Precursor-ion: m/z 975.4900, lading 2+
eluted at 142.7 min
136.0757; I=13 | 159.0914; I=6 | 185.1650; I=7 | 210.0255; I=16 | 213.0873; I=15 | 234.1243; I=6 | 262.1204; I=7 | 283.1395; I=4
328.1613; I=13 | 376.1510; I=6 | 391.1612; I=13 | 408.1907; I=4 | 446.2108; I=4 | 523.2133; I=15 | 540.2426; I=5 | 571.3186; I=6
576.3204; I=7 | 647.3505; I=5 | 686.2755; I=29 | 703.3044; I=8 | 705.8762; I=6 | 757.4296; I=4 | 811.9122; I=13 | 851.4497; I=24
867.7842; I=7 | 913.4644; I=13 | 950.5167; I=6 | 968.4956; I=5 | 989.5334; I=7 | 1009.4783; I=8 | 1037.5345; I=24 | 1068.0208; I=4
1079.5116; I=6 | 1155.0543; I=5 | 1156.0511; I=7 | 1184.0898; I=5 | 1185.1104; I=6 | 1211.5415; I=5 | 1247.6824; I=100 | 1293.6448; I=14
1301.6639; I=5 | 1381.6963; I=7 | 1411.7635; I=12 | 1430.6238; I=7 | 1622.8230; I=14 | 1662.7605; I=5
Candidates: {"VGGNPDYPISVGFAANMLK": "90%"}
Modifications: none | Molecular formula: C88H136N22O26S | Precursor mass error: -3.2 ppm | Cleavages seen: 8 of 18 | Order not fixed by the main ion series: V1-N4, P5-D6, P8-I9, G12-F13, A15-K19
Fragment matches:
- 1247.6824: y12
- 686.2755: b7-NH3
- 851.4497: y8
- 1037.5345: y10
- 523.2133: b6-NH3
- 213.0873: internal PD
- 1622.8230: y15
- 136.0757: imm Y
- 328.1613: b4
- 811.9122: y15++
- 703.3044: b7
- 576.3204: y5
- 950.5167: y9
- 376.1510: internal PDY
- 705.8762: y13++
- 647.3505: y6
- 540.2426: b6
- 408.1907: b5-NH3

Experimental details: The analysed material came from Caenorhabditis elegans. The study asks whether mild iron depletion, through frataxin silencing or the iron chelator bipyridine, protects C. elegans against hypoxia-, age- and proteotoxicity-induced neuromuscular decline, possibly by counteracting ferroptosis. Proteomics of worm lysates was used to examine the mechanism. Digestion: trypsin. MS/MS acquired on Q Exactive.